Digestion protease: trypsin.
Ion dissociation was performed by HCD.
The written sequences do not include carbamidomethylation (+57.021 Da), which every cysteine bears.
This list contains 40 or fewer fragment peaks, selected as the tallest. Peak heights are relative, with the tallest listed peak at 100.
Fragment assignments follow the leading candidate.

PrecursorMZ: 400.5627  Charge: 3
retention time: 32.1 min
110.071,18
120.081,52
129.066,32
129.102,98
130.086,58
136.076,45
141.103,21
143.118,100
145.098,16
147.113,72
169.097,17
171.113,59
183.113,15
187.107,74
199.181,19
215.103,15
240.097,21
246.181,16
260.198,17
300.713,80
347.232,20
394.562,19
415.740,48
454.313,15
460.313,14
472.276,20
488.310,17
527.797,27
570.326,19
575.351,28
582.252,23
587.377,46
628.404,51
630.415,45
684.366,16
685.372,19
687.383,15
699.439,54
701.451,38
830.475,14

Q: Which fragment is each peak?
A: y1 +K = 147.113; y2 +L = 260.198; y5²⁺ +LRA = 300.713; y7 +DD = 830.475; y7²⁺ = 415.740; y8²⁺ +L = 472.276; y1-H2O = 129.102; y1-NH3 = 130.086; y9-NH3²⁺ = 527.797; b2-NH3 = 240.097; b5-H2O = 582.252; p-H2O³⁺ = 394.562; int LRAL = 454.313

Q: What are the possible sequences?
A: QQLDDLRALK (high)

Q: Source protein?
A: Protein RUFY3 (RUFY3, Q7L099, Homo sapiens), residues 396 to 405 (shared; other genes: 1).

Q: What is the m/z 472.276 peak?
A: The peak at m/z 472.276 comes from y8²⁺, that is, the last 8 residues (LDDLRALK), charge 2+.

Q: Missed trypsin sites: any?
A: Yes, 1: after R7.

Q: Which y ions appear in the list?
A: y1, y2, y5, y7 and y8.